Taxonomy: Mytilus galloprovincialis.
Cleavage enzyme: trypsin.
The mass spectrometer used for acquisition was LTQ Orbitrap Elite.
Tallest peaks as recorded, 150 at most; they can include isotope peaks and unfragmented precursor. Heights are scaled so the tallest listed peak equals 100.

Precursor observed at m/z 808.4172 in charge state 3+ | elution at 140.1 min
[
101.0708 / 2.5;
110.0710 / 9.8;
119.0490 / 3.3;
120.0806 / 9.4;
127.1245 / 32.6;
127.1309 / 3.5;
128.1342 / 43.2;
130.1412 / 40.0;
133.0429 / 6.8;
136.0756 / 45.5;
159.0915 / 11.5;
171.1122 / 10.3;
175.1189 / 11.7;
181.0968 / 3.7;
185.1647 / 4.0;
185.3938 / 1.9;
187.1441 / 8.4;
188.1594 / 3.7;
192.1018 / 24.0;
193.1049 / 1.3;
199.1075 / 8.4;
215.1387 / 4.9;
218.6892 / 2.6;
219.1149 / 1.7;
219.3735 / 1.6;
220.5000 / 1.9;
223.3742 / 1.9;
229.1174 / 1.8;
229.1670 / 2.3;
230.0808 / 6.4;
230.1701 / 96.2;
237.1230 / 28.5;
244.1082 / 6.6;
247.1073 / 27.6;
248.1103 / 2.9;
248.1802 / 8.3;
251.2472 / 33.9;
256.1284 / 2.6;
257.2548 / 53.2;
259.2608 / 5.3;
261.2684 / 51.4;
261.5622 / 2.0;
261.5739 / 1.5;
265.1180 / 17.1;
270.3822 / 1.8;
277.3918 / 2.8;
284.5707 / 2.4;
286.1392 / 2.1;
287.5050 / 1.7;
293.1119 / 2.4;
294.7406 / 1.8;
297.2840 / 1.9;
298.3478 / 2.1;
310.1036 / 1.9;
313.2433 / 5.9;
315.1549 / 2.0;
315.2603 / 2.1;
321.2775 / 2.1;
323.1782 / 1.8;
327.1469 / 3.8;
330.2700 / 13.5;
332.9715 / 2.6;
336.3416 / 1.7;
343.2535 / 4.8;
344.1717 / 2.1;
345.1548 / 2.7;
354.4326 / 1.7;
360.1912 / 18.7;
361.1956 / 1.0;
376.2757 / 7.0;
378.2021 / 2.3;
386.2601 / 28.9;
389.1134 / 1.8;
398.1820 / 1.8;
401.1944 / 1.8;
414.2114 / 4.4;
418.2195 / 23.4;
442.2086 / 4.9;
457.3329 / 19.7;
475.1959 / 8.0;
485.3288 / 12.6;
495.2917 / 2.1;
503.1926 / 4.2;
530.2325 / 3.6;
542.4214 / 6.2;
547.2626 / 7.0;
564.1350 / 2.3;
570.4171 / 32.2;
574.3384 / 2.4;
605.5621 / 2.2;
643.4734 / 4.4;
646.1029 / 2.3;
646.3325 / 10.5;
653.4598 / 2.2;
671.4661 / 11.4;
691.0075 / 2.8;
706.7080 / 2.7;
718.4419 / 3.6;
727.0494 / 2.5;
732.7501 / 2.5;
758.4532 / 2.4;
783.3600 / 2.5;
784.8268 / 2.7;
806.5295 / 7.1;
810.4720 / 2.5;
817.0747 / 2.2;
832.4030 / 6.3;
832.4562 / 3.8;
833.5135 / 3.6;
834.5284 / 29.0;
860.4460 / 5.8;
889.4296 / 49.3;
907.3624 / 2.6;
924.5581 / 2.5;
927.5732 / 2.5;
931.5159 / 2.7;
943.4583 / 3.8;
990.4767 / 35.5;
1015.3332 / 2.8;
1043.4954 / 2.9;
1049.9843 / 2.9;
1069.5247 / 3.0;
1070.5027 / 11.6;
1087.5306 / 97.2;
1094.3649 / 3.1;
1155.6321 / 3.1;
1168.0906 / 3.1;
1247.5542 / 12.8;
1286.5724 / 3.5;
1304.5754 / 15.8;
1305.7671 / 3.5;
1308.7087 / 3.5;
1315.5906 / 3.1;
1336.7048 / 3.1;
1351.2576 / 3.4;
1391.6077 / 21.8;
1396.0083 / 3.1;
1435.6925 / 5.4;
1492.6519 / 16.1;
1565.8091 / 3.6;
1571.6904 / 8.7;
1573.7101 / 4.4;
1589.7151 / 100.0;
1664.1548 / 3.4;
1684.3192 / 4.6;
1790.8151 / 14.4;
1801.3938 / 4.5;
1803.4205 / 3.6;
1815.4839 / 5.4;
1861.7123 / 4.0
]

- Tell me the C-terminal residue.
  R, that is, arginine.

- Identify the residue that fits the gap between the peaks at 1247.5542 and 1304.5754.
  Observed 57.0212, residue mass 57.0215, matched to glycine (G).

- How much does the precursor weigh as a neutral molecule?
  2422.230 Da, the result of (m/z minus 1.00728) times 3.

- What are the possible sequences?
  YTLVK[+229.1629]PTSGC[+57.0215]PTGWVEGWR (0.99)

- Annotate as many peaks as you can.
  1589.7151: y_14
1087.5306: y_9
230.1701: intact tag
889.4296: y_7
136.0756: immonium Y
128.1342: reporter ion
130.1412: reporter ion
990.4767: y_8
127.1245: reporter ion
570.4171: internal-LVK[+229.1629]
834.5284: b_5
237.1230: a_2
247.1073: b_2-H2O
418.2195: y_3
1391.6077: y_12
457.3329: internal-VK[+229.1629]
360.1912: b_3-H2O
265.1180: b_2
1492.6519: y_13
1304.5754: y_11
1247.5542: y_10
175.1189: y_1
1070.5027: y_9-NH3
159.0915: immonium W
671.4661: internal-TLVK[+229.1629]
646.3325: y_5
171.1122: internal-PT-CO
1571.6904: y_14-H2O
199.1075: internal-PT
187.1441: internal-TL-CO
806.5295: a_5
547.2626: y_4
133.0429: immonium C(cam)
244.1082: internal-GW
832.4030: y_6
442.2086: internal-PTGW
215.1387: internal-TL
503.1926: internal-PTSGC[+57.0215]
327.1469: internal-TGW-H2O
181.0968: internal-PT-H2O
530.2325: y_4-NH3
127.1309: reporter ion
1308.7087: a_10
1286.5724: y_11-H2O
1336.7048: b_10
1069.5247: y_9-H2O
248.1103: b_2-H2O iso1
345.1548: internal-TGW
256.1284: internal-PTG
378.2021: b_3
286.1392: internal-PTS
344.1717: y_2-NH3
315.1549: y_5-NH3++
229.1174: internal-VE
401.1944: y_3-NH3
361.1956: b_3-H2O iso1